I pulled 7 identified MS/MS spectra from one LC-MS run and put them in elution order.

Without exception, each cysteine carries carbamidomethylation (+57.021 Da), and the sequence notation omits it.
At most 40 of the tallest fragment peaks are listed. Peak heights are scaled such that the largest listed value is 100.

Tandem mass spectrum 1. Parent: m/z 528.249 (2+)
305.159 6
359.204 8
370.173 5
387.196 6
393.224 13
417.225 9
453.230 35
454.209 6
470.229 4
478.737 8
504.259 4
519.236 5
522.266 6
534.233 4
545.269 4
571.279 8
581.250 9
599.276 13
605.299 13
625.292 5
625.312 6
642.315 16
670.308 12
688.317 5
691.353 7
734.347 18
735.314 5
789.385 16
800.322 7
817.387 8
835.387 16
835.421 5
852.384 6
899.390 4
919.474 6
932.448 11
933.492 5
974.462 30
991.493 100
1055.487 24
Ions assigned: 393.224 y3 +AFR, 522.266 y4 +E, 899.390 y7 +TEM(+15.99), 387.196 b3 +RTE, 534.233 b4 +M(+15.99), 305.159 y2-NH3, 504.259 y4-H2O, 605.299 y5-CH4SO, 734.347 y6-CH4SO, 835.387 y7-CH4SO, 370.173 b3-NH3, 599.276 b5-CH4SO, 817.387 b7-CH4SO, 359.204 a3, 1055.487 parent
Leading candidate: RTEM(+15.99)EAFR
Confidence in the match: 0.90
Modified residues: oxidation on M4 | Neutral mass: 1054.483 Da

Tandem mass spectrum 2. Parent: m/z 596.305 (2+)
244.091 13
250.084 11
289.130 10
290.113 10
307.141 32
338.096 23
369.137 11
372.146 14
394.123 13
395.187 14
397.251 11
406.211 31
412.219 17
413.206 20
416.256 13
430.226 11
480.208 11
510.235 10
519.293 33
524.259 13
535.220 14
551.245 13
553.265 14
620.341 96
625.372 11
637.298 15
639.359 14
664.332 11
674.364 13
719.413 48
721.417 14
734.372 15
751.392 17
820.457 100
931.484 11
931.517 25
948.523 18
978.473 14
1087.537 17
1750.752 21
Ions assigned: 307.141 y2 +CK, 406.211 y3 +V, 519.293 y4 +I, 620.341 y5 +T, 719.413 y6 +V, 820.457 y7 +T, 948.523 y8 +Q, 244.091 b2 +NE, 372.146 b3 +Q, 289.130 y2-H2O, 290.113 y2-NH3, 931.484 y8-NH3, 430.226 int QTVT
Leading candidate: NEQTVTIVCK
Confidence in the match: 0.99
Modified residues: only the fixed ones | Neutral mass: 1190.595 Da

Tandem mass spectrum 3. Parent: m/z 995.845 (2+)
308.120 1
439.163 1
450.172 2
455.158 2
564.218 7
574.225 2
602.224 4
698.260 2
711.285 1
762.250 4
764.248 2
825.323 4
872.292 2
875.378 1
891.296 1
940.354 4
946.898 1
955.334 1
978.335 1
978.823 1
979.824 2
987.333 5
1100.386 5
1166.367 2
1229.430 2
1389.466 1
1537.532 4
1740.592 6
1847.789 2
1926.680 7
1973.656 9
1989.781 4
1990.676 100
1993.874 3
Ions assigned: 450.172 y3 +CDR, 564.218 y4 +N, 711.285 y5 +F, 825.323 y6 +N, 940.354 y7 +D, 1100.386 y8 +C, 1229.430 y9 +E, 1389.466 y10 +C, 1740.592 y13 +GM(+15.99)F, 308.120 b3 +YSG, 455.158 b4 +M(+15.99), 602.224 b5 +F, 762.250 b6 +C, 891.296 b7 +E, 1166.367 b9 +CD, 698.260 b6-CH4SO, 987.333 parent-NH3++, 1990.676 parent, 439.163 int SGM(+15.99)F
Leading candidate: YSGM(+15.99)FCECDNFNCDR
Confidence in the match: 0.99
Modified residues: oxidation on M4 | Neutral mass: 1989.675 Da

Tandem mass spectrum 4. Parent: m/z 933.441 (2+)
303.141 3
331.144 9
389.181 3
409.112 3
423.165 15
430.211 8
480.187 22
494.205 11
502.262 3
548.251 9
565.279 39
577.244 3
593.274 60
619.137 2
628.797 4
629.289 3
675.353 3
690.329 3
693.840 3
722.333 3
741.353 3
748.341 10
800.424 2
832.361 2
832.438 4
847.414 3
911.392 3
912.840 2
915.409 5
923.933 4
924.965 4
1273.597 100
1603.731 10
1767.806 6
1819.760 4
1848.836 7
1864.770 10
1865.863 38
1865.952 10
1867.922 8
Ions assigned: 748.341 y6, 847.414 y7 +V, 1273.597 y11, 693.840 y12++ +I, 1603.731 y14 +CG, 423.165 b3 +VYC, 480.187 b4 +G, 593.274 b5 +I, 690.329 b6 +P, 628.797 y11-NH3++, 565.279 a5, 1865.863 parent, 331.144 int CGI, 494.205 int YCGI
Leading candidate: VYCGIPNNTVLEESDR
Confidence in the match: 0.90
Modified residues: only the fixed ones | Protein match: trypsin (CFI, A0A8K9XLC9) | Neutral mass: 1864.867 Da

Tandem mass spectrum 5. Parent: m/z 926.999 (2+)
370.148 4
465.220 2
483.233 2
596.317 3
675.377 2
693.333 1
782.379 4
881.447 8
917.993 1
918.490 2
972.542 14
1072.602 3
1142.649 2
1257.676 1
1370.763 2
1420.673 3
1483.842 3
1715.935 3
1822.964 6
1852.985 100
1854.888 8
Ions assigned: 972.542 y8, 1142.649 y10 +GL, 1257.676 y11 +D, 1370.763 y12 +L, 917.993 parent-H2O++, 918.490 parent-NH3++, 1852.985 parent
Leading candidate: YYRLDGLVRSSDRPR
Confidence in the match: 0.90
Modified residues: none | Neutral mass: 1851.983 Da

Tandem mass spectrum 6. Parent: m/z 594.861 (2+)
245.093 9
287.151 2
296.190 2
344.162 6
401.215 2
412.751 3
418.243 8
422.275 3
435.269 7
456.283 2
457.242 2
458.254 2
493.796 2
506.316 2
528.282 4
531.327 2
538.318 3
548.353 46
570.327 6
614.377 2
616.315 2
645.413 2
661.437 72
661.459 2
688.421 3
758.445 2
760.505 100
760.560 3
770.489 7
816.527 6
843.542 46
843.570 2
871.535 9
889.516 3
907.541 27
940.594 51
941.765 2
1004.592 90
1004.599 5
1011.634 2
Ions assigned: 435.269 y3 +LFR, 548.353 y4 +I, 661.437 y5 +I, 760.505 y6 +V, 907.541 y7 +M(+15.99), 1004.599 y8 +P, 538.318 y9++ +A, 528.282 b5, 418.243 y3-NH3, 531.327 y4-NH3, 843.542 y7-CH4SO, 940.594 y8-CH4SO, 1011.634 y9-CH4SO, 506.316 y9-CH4SO++, 245.093 int PM(+15.99), 344.162 int PM(+15.99)V, 570.327 int PM(+15.99)VII
Leading candidate: LAPM(+15.99)VIILFR
Confidence in the match: 0.99
Modified residues: oxidation on M4 | Neutral mass: 1187.707 Da

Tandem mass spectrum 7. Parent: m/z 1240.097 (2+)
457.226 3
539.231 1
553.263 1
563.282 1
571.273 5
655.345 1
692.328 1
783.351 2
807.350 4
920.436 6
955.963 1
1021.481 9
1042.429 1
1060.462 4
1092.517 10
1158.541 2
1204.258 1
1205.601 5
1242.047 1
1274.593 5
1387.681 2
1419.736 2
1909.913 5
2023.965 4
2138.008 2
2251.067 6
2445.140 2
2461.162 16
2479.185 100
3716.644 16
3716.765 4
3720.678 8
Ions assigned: 563.282 y4, 692.328 y5 +E, 807.350 y6 +D, 920.436 y7 +L, 1021.481 y8 +T, 1092.517 y9 +A, 1205.601 y10 +L, 1419.736 y12 +TL, 2138.008 y18, 2251.067 y19 +L, 457.226 b4, 571.273 b5 +N, 783.351 b7 +PD, 1060.462 b9 +NY, 1274.593 b11 +TL, 1387.681 b12 +L, 553.263 b5-H2O, 1042.429 b9-H2O, 2479.185 parent
Leading candidate: DLLDNPDNYTLLATLDEETWK
Confidence in the match: 0.99
Modified residues: none | Neutral mass: 2478.179 Da

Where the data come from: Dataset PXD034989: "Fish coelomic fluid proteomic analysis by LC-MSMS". Proteolytic enzyme: trypsin. Mass spectrometer used: timsTOF Pro.